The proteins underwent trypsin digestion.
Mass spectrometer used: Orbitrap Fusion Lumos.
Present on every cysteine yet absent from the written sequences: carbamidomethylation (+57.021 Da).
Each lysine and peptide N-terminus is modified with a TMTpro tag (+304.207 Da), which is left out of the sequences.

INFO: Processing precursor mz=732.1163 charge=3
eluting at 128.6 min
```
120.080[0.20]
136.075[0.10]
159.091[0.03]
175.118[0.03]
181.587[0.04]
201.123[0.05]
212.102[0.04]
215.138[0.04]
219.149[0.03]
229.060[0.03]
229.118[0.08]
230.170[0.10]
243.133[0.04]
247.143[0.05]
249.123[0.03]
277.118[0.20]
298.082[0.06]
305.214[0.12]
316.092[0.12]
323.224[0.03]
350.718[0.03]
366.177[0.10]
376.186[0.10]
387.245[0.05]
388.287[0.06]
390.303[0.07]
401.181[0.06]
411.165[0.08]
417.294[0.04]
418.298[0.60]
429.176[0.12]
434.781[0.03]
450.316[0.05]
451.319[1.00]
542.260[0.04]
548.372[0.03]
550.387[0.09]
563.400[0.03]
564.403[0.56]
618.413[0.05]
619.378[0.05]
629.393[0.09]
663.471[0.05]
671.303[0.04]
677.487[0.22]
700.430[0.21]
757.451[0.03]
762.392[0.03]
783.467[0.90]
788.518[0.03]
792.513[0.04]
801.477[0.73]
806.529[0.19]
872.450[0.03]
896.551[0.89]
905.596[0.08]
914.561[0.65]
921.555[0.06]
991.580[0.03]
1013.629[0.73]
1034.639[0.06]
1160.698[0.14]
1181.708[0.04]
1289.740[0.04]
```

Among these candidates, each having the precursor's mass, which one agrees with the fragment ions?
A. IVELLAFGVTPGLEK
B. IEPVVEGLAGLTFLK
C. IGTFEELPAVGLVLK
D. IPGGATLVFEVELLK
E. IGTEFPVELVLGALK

The answer is D. The counts of b and y ions that match are 2 for A, 3 for B, 5 for C, 15 for D and 3 for E.

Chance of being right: 99%
Fragment matches:
| m/z | ion |
|---|---|
| 451.319 | y1 |
| 564.403 | y2 |
| 677.487 | y3 |
| 806.529 | y4 |
| 905.596 | y5 |
| 1034.639 | y6 |
| 1181.708 | y7 |
| 418.298 | b1 |
| 629.393 | b4 |
| 700.430 | b5 |
| 801.477 | b6 |
| 914.561 | b7 |
| 1013.629 | b8 |
| 1160.698 | b9 |
| 1289.740 | b10 |
| 788.518 | y4-H2O |
| 896.551 | b7-H2O |
| 390.303 | a1 |
| 201.123 | int(EV-CO) |
| 212.102 | int(PGG) |
| 215.138 | int(TL) |
| 219.149 | int(VF-CO) |
| 229.118 | int(EV) |
| 243.133 | int(EL) |
| 247.143 | int(VF) |
| 249.123 | int(FE-CO) |
| 277.118 | int(FE) |
| 376.186 | int(VFE) |
| 120.080 | imm. F |
| 305.214 | intact tag |